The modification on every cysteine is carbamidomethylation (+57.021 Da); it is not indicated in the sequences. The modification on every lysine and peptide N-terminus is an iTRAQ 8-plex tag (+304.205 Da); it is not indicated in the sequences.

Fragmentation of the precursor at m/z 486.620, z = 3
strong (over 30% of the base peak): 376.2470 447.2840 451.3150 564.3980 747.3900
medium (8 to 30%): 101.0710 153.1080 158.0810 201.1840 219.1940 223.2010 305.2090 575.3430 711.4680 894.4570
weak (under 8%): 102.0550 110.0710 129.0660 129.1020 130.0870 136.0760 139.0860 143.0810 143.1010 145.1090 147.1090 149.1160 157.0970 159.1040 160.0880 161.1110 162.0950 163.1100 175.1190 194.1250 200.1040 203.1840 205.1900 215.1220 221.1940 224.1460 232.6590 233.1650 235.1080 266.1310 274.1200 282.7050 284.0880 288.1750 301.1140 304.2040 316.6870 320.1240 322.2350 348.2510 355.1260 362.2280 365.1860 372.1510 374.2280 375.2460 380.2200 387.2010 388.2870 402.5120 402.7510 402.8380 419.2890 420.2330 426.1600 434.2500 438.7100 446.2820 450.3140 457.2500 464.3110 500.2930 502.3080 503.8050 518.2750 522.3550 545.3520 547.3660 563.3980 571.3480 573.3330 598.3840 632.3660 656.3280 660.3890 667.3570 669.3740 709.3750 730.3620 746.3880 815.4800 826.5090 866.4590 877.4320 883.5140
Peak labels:
101.0710,Imm-Q
200.1040,internal AQ
282.7050,y2(2+)
301.1140,internal QGD
305.2090,cleaved tag
320.1240,internal GDF
348.2510,a1
372.1510,internal AQGD
376.2470,b1
419.2890,a2
447.2840,b2
451.3150,y1
547.3660,y2-NH3
564.3980,y2
575.3430,b3
632.3660,b4
711.4680,y3
730.3620,b5-NH3
747.3900,b5
866.4590,a6
877.4320,b6-NH3
883.5140,y5
894.4570,b6
Best match: AAQGDFLK (99%)
Modifications: only the fixed ones | Molecular formula: C52[13C]14H108N16[15N]2O18 | Theoretical neutral mass: 1456.8499 Da | Matched intensity: 56% | Bond coverage: 7 of 7 | Source protein: Translocation protein SEC62 (PTTT1_LOCUS24833, A0A8J9TMV7) | Position in protein: 144-151 | Taxon: Phaeodactylum tricornutum

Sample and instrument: organism=Phaeodactylum tricornutum. The sample: material: cells. Protein cleavage by trypsin. Mass spectrometer: LTQ Orbitrap Velos.